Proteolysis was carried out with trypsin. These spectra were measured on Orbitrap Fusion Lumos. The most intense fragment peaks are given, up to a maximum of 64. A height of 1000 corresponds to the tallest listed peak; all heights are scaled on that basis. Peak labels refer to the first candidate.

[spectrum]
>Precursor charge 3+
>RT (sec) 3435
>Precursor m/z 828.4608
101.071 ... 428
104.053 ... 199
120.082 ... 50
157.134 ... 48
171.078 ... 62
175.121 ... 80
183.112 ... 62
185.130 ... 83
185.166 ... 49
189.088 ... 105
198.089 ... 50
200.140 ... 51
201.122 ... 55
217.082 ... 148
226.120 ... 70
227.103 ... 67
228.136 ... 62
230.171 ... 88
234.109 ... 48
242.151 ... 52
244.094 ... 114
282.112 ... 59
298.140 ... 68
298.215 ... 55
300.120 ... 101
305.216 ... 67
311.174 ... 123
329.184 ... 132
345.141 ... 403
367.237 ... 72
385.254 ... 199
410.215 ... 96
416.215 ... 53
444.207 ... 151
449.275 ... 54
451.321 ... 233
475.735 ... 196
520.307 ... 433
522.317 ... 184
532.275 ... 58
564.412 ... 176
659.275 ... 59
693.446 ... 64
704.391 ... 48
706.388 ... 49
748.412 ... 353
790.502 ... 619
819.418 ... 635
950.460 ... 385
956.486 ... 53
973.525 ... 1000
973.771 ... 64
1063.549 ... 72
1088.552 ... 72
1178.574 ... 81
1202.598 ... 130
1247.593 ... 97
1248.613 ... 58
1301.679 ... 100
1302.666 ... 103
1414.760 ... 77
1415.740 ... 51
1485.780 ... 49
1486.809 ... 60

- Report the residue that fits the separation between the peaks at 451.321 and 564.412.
  The gap comes to 113.091. The residue that fits is leucine or isoleucine (L/I), residue mass 113.084.

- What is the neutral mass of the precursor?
  First m/z − 1.00728, then × 3: 2482.361 Da.

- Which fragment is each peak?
  973.525 y15-H2O 2+
819.418 b6
790.502 y4
520.307 b3
950.460 b7
451.321 y1
104.053 M immonium
564.412 y2
300.120 int(PSD)
1247.593 b10-H2O
1178.574 b9
1063.549 b8
305.216 intact tag
227.103 int(PE)
693.446 y3
183.112 int(SL-H2O)
659.275 int(PSDMLD)
282.112 int(PSD-H2O)
201.122 int(SL)
449.275 b2
704.391 b5

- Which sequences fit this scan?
  [+304.2071]-GSAPSDMLDSLTTIPELK[+304.2071] (prob. 99%)

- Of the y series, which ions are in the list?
  y1, y2, y3 and y4.